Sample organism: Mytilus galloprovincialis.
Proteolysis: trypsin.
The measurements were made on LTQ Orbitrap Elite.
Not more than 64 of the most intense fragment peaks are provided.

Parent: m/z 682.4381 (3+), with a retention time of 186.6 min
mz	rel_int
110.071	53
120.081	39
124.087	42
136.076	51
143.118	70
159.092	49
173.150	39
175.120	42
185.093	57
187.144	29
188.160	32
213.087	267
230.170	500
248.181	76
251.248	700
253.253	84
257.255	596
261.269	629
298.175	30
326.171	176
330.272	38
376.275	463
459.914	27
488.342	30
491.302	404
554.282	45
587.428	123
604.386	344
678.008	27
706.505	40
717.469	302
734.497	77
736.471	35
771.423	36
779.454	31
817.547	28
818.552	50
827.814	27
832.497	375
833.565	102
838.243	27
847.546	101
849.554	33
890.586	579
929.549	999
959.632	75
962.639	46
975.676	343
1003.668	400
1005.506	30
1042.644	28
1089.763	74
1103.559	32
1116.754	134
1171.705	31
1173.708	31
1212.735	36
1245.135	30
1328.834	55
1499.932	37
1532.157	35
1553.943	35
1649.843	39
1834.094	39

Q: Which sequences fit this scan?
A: (+229.16)-K(+229.16)FVGLLPDLLDK(+229.16)
Chance of being right: 0.99

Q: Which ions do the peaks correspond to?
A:
- F immonium, 120.081
- int PD-CO, 185.093
- int PD, 213.087
- intact tag, 230.170
- int LPD, 326.171
- y1, 376.275
- y2, 491.302
- int PDLLD, 554.282
- b1, 587.428
- y3, 604.386
- a2, 706.505
- y4, 717.469
- b2, 734.497
- y5, 832.497
- b3, 833.565
- b4, 890.586
- y6, 929.549
- a5, 975.676
- b5, 1003.668
- b6, 1116.754
- y9, 1212.735
- b8, 1328.834